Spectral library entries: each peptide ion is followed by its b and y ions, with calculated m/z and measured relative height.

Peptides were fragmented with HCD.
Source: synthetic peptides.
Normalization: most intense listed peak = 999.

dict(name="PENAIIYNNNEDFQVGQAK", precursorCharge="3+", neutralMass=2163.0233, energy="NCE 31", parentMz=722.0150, ions=[
    (147.113, 523, "y(1)"),
    (202.119, 47, "y(4)++"),
    (218.150, 258, "y(2)"),
    (227.103, 320, "b(2)"),
    (341.146, 266, "b(3)"),
    (346.208, 100, "y(3)"),
    (389.216, 28, "y(7)++"),
    (403.230, 468, "y(4)"),
    (412.183, 698, "b(4)"),
    (502.298, 322, "y(5)"),
    (525.267, 504, "b(5)"),
    (568.273, 67, "y(10)++"),
    (630.357, 182, "y(6)"),
    (638.351, 999, "b(6)"),
    (777.425, 171, "y(7)"),
    (892.452, 167, "y(8)"),
    (969.471, 13, "y(17)++"),
    (1021.495, 137, "y(9)"),
    (1135.538, 110, "y(10)"),
    (1249.581, 14, "y(11)"),
    (1272.585, 19, "b(11)")
])

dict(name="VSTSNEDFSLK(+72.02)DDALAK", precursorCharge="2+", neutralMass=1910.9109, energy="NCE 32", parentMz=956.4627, ions=[
    (147.113, 999, "y(1)"),
    (187.108, 378, "b(2)"),
    (218.150, 475, "y(2)"),
    (288.155, 105, "b(3)"),
    (331.234, 147, "y(3)"),
    (402.271, 193, "y(4)"),
    (517.298, 167, "y(5)"),
    (632.325, 468, "y(6)"),
    (733.300, 215, "b(7)"),
    (769.373, 204, "y(13)++"),
    (791.349, 101, "b(14)++"),
    (832.441, 329, "y(7)"),
    (945.525, 83, "y(8)"),
    (1032.557, 499, "y(9)"),
    (1179.626, 423, "y(10)"),
    (1294.652, 792, "y(11)"),
    (1423.695, 216, "y(12)"),
    (1537.738, 166, "y(13)"),
    (1624.770, 38, "y(14)")
])

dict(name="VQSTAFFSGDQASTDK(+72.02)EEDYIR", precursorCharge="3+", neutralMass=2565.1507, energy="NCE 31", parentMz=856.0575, ions=[
    (175.119, 999, "y(1)"),
    (228.134, 825, "b(2)"),
    (288.203, 316, "y(2)"),
    (315.166, 267, "b(3)"),
    (451.266, 442, "y(3)"),
    (487.251, 195, "b(5)"),
    (512.751, 43, "y(7)++"),
    (566.293, 438, "y(4)"),
    (570.264, 151, "y(8)++"),
    (620.788, 28, "y(9)++"),
    (634.320, 280, "b(6)"),
    (664.304, 172, "y(10)++"),
    (695.336, 639, "y(5)"),
    (763.852, 119, "y(12)++"),
    (781.388, 112, "b(7)"),
    (824.378, 713, "y(6)"),
    (868.420, 5, "b(8)"),
    (893.392, 39, "y(15)++"),
    (925.441, 51, "b(9)"),
    (966.927, 35, "y(16)++"),
    (1024.495, 320, "y(7)"),
    (1040.461, 93, "y(17)++"),
    (1040.468, 93, "b(10)"),
    (1075.979, 26, "y(18)++"),
    (1139.521, 432, "y(8)"),
    (1239.564, 102, "b(12)"),
    (1240.569, 247, "y(9)"),
    (1327.601, 772, "y(10)"),
    (1398.638, 187, "y(11)"),
    (1698.745, 47, "y(14)"),
    (1785.777, 15, "y(15)")
])

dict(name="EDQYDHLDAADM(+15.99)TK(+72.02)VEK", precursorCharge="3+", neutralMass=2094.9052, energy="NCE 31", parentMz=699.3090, ions=[
    (147.113, 630, "y(1)"),
    (245.077, 357, "b(2)"),
    (373.135, 179, "b(3)"),
    (412.215, 121, "y(6)++"),
    (469.729, 98, "y(7)++"),
    (505.247, 353, "y(8)++"),
    (536.199, 18, "b(4)"),
    (575.340, 611, "y(4)"),
    (598.279, 214, "y(10)++"),
    (676.388, 999, "y(5)"),
    (723.351, 134, "y(12)++"),
    (788.285, 19, "b(6)"),
    (862.396, 112, "y(14)++"),
    (901.369, 92, "b(7)"),
    (938.450, 532, "y(7)"),
    (983.939, 80, "y(16)++"),
    (1009.487, 21, "y(8)"),
    (1016.396, 151, "b(8)"),
    (1080.524, 201, "y(9)"),
    (1087.433, 91, "b(9)"),
    (1158.470, 90, "b(10)"),
    (1195.551, 117, "y(10)"),
    (1273.497, 108, "b(11)"),
    (1308.635, 103, "y(11)")
])

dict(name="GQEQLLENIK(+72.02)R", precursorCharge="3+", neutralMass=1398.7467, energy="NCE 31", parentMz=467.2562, ions=[
    (175.119, 999, "y(1)"),
    (186.087, 170, "b(2)"),
    (244.663, 19, "y(3)++"),
    (315.130, 122, "b(3)"),
    (375.235, 528, "y(2)"),
    (443.188, 84, "b(4)"),
    (488.319, 310, "y(3)"),
    (556.273, 288, "b(5)"),
    (602.362, 606, "y(4)"),
    (607.841, 13, "y(9)++"),
    (613.325, 22, "b(10)++"),
    (669.357, 38, "b(6)"),
    (731.405, 688, "y(5)"),
    (798.399, 43, "b(7)"),
    (844.489, 108, "y(6)"),
    (957.573, 31, "y(7)")
])

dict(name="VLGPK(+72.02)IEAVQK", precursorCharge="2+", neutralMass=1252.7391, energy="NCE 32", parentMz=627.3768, ions=[
    (147.113, 525, "y(1)"),
    (213.160, 493, "b(2)"),
    (270.181, 193, "b(3)"),
    (275.171, 195, "y(2)"),
    (284.179, 154, "b(5)++"),
    (340.721, 2, "b(6)++"),
    (367.234, 2, "b(4)"),
    (374.240, 99, "y(3)"),
    (440.761, 4, "b(8)++"),
    (444.263, 80, "y(7)++"),
    (445.277, 233, "y(4)"),
    (492.790, 999, "y(8)++"),
    (521.301, 923, "y(9)++"),
    (567.350, 104, "b(5)"),
    (574.320, 369, "y(5)"),
    (577.843, 160, "y(10)++"),
    (680.434, 17, "b(6)"),
    (687.404, 509, "y(6)"),
    (809.477, 8, "b(7)"),
    (880.514, 57, "b(8)"),
    (887.520, 142, "y(7)"),
    (979.582, 14, "b(9)"),
    (984.572, 184, "y(8)"),
    (1041.594, 627, "y(9)"),
    (1154.678, 26, "y(10)")
])

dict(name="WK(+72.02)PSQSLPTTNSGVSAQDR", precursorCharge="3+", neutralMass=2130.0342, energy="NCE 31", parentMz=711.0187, ions=[
    (175.119, 999, "y(1)"),
    (286.147, 125, "b(4)++"),
    (290.146, 121, "y(2)"),
    (387.203, 897, "b(2)"),
    (393.693, 30, "b(6)++"),
    (410.201, 52, "y(8)++"),
    (484.255, 84, "b(3)"),
    (576.274, 572, "y(5)"),
    (616.797, 342, "y(12)++"),
    (675.342, 317, "y(6)"),
    (699.346, 133, "b(5)"),
    (700.346, 487, "b(12)++"),
    (732.363, 395, "y(7)"),
    (786.378, 218, "b(6)"),
    (819.396, 519, "y(8)"),
    (899.462, 257, "b(7)"),
    (933.438, 574, "y(9)"),
    (996.515, 42, "b(8)"),
    (1034.486, 335, "y(10)"),
    (1135.534, 503, "y(11)"),
    (1232.587, 617, "y(12)")
])

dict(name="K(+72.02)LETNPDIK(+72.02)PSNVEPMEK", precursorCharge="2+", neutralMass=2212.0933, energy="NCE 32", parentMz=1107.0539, ions=[
    (147.113, 94, "y(1)"),
    (276.155, 56, "y(2)"),
    (314.207, 471, "b(2)"),
    (443.250, 410, "b(3)"),
    (504.249, 783, "y(4)"),
    (544.298, 61, "b(4)"),
    (633.291, 208, "y(5)"),
    (658.341, 235, "b(5)"),
    (732.360, 27, "y(6)"),
    (755.393, 45, "b(6)"),
    (778.387, 103, "y(13)++"),
    (835.409, 22, "y(14)++"),
    (846.403, 42, "y(7)"),
    (870.420, 47, "b(7)"),
    (885.933, 22, "y(15)++"),
    (933.435, 61, "y(8)"),
    (983.504, 136, "b(8)"),
    (1030.487, 999, "y(9)"),
    (1183.620, 33, "b(9)"),
    (1230.604, 479, "y(10)"),
    (1280.673, 14, "b(10)"),
    (1343.688, 53, "y(11)"),
    (1458.714, 84, "y(12)"),
    (1481.748, 8, "b(12)"),
    (1555.767, 479, "y(13)"),
    (1669.810, 68, "y(14)"),
    (1709.859, 17, "b(14)"),
    (1770.858, 97, "y(15)"),
    (1899.900, 86, "y(16)")
])

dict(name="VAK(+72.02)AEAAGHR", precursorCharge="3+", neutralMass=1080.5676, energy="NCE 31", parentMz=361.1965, ions=[
    (156.593, 15, "y(2)++"),
    (171.113, 76, "b(2)"),
    (175.119, 999, "y(1)"),
    (185.103, 185, "y(3)++"),
    (220.622, 108, "y(4)++"),
    (312.178, 393, "y(2)"),
    (321.676, 27, "b(6)++"),
    (356.180, 104, "y(7)++"),
    (357.195, 44, "b(7)++"),
    (369.199, 184, "y(3)"),
    (371.229, 95, "b(3)"),
    (385.706, 6, "b(8)++"),
    (440.236, 206, "y(4)"),
    (454.235, 12, "b(9)++"),
    (456.238, 47, "y(8)++"),
    (491.757, 137, "y(9)++"),
    (511.274, 152, "y(5)"),
    (571.309, 32, "b(5)"),
    (640.316, 75, "y(6)"),
    (642.346, 27, "b(6)"),
    (711.353, 186, "y(7)")
])

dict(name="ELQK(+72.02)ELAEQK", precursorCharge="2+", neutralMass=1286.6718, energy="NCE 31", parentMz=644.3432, ions=[
    (147.113, 999, "y(1)"),
    (243.134, 840, "b(2)"),
    (275.171, 894, "y(2)"),
    (359.193, 23, "y(6)++"),
    (404.214, 118, "y(3)"),
    (459.251, 39, "y(7)++"),
    (475.251, 429, "y(4)"),
    (523.280, 48, "y(8)++"),
    (571.309, 58, "b(4)"),
    (588.335, 126, "y(5)"),
    (700.351, 92, "b(5)"),
    (717.378, 305, "y(6)"),
    (917.494, 292, "y(7)"),
    (1045.552, 74, "y(8)")
])

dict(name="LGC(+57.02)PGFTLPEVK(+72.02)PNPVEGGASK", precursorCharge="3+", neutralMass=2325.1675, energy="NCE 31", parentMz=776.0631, ions=[
    (147.113, 999, "y(1)"),
    (171.113, 324, "b(2)"),
    (234.145, 404, "y(2)"),
    (305.182, 37, "y(3)"),
    (324.172, 86, "y(7)++"),
    (331.143, 227, "b(3)"),
    (362.203, 44, "y(4)"),
    (372.698, 16, "y(8)++"),
    (419.225, 622, "y(5)"),
    (478.246, 84, "y(10)++"),
    (548.267, 306, "y(6)"),
    (733.334, 98, "b(7)"),
    (734.879, 174, "b(13)++"),
    (744.389, 756, "y(8)"),
    (858.432, 171, "y(9)"),
    (889.961, 48, "b(16)++"),
    (921.486, 40, "y(17)++"),
    (943.471, 46, "b(9)"),
    (955.484, 865, "y(10)"),
    (1011.504, 40, "b(19)++"),
    (1254.669, 26, "y(12)"),
    (1480.764, 33, "y(14)")
])

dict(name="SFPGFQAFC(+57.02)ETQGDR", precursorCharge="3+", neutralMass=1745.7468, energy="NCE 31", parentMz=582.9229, ions=[
    (175.119, 999, "y(1)"),
    (235.108, 266, "b(2)"),
    (238.117, 30, "y(4)++"),
    (288.640, 37, "y(5)++"),
    (290.146, 88, "y(2)"),
    (332.160, 38, "b(3)"),
    (347.167, 558, "y(3)"),
    (353.162, 28, "y(6)++"),
    (433.177, 106, "y(7)++"),
    (475.226, 190, "y(4)"),
    (536.250, 76, "b(5)"),
    (542.230, 45, "y(9)++"),
    (576.274, 316, "y(5)"),
    (606.259, 5, "y(10)++"),
    (705.316, 393, "y(6)"),
    (735.346, 69, "b(7)"),
    (756.830, 93, "y(13)++"),
    (865.347, 387, "y(7)"),
    (882.414, 5, "b(8)"),
    (1012.415, 157, "y(8)"),
    (1083.452, 101, "y(9)"),
    (1415.601, 7, "y(12)")
])